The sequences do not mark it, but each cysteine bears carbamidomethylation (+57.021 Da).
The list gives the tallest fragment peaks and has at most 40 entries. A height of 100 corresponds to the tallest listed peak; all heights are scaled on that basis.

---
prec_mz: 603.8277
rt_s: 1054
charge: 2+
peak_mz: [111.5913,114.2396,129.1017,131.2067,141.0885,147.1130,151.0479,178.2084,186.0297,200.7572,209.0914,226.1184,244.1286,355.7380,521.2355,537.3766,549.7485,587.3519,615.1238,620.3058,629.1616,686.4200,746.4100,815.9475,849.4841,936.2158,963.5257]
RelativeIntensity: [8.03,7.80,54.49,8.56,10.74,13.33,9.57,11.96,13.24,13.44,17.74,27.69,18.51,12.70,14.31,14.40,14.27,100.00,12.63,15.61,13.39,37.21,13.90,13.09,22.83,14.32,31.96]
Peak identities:
147.11,y1
587.35,y5
686.42,y6
849.48,y7
963.53,y8
244.13,b2
521.24,b4
620.31,b5
129.10,y1-H2O
226.12,b2-H2O
Potential peptides:
* DKNYVPTNKK	high
Modifications: none
Molecular formula: C53H87N15O17
Mass error: +0.3 ppm
Explained intensity: 62%
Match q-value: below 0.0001
Source protein: VWFA domain-containing protein (Fjoh_2058, A5FI82)
Residues: 1583-1592
Organism: Flavobacterium johnsoniae
Neutral mass: 1205.641 Da
Order taken from the database: D1-K2, P6-K9

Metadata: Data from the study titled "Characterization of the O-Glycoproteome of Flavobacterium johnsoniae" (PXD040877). The sample material stems from Flavobacterium johnsoniae UW101. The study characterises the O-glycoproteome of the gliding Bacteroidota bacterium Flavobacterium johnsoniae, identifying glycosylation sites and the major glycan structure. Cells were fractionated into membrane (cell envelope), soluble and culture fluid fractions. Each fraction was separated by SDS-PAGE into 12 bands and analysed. Experimental condition: strain: UW101; extract: SDS-PAGE gel bands, trypsin digest. enzyme=trypsin. The instrument in this experiment was Orbitrap Fusion Lumos.